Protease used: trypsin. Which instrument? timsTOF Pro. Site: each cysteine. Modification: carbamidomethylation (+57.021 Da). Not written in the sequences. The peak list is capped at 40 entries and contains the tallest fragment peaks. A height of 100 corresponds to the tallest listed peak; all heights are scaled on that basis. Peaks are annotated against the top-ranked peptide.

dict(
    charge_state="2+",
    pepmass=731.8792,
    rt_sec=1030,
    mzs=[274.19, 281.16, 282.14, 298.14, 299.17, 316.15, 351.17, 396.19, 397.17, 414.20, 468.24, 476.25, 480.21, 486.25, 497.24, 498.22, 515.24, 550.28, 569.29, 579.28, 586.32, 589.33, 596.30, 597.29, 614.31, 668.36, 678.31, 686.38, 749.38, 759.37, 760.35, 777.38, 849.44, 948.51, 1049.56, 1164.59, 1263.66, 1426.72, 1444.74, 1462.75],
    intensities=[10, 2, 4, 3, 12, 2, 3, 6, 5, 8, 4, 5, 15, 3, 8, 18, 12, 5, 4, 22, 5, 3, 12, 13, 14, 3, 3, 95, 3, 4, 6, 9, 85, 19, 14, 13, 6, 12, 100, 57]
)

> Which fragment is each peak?
y2 +VR (274.19), y4 +SD (476.25), y5 +L (589.33), y6 +P (686.38), y7 +Y (849.44), y8 +V (948.51), y9 +T (1049.56), y10 +D (1164.59), y11 +V (1263.66), b3 +QAV (299.17), b4 +D (414.20), b5 +T (515.24), b6 +V (614.31), b7 +Y (777.38), b3-H2O (281.16), b3-NH3 (282.14), b4-H2O (396.19), b4-NH3 (397.17), b5-H2O (497.24), b5-NH3 (498.22), b6-H2O (596.30), b6-NH3 (597.29), b7-H2O (759.37), b7-NH3 (760.35), a6 (586.32), a7 (749.38), prec (1462.75), VDT-H2O internal (298.14), VDT internal (316.15)

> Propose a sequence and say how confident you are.
QAVDTVYPLSDVR
Posterior probability: 99%

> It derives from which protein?
enoyl-[acyl-carrier-protein] reductase (Amuc_1190, B2URD0), residues 299 to 311.

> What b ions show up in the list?
b3, b4, b5, b6 and b7.

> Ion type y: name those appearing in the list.
y2, y4, y5, y6, y7, y8, y9, y10 and y11.